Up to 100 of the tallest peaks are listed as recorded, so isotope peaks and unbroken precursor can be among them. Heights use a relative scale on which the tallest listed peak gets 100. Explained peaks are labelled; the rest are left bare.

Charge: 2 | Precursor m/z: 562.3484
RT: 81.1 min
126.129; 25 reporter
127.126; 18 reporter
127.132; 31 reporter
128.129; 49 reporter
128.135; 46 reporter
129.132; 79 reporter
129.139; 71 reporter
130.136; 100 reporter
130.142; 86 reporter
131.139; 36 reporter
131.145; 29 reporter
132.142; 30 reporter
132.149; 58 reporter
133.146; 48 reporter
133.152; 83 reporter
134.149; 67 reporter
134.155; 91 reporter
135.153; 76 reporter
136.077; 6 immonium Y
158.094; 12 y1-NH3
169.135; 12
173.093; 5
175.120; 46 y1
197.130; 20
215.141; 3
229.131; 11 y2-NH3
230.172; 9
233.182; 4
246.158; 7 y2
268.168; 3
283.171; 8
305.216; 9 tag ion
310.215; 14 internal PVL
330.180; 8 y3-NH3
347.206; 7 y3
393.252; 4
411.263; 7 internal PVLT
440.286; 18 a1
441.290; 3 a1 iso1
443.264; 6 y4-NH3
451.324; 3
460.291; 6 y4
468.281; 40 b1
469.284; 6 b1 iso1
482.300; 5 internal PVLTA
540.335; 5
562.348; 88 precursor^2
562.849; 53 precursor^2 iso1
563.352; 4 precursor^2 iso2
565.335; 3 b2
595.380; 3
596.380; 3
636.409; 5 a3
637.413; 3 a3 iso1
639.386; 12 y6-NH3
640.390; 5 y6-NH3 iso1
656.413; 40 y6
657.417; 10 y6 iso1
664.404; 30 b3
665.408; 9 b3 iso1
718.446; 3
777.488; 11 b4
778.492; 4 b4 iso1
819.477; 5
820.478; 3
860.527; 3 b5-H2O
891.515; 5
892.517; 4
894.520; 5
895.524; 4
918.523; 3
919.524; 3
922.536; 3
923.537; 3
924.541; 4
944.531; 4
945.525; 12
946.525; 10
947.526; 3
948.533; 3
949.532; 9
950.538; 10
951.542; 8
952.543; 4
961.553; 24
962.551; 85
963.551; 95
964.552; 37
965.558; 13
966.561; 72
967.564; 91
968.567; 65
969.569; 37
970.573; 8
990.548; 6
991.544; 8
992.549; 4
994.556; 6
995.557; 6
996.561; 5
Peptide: [+304.2071]-YPVLTAR, 99%
Elemental formula: C46[13C]7H87N11[15N]2O13
Calculated mass: 1122.6722 Da
Precursor mass error: +8.9 ppm
Explained intensity: 67%
Bonds covered: 6 of 6
Observed mass: 1122.682 Da

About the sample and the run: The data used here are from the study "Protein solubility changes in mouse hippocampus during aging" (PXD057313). Sample source (organism): Mus musculus. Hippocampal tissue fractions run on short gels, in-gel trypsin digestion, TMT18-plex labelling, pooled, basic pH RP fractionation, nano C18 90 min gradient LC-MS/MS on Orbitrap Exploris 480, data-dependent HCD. Protein cleavage by trypsin. Fragmentation was carried out by HCD, with Orbitrap Exploris 480 as the instrument.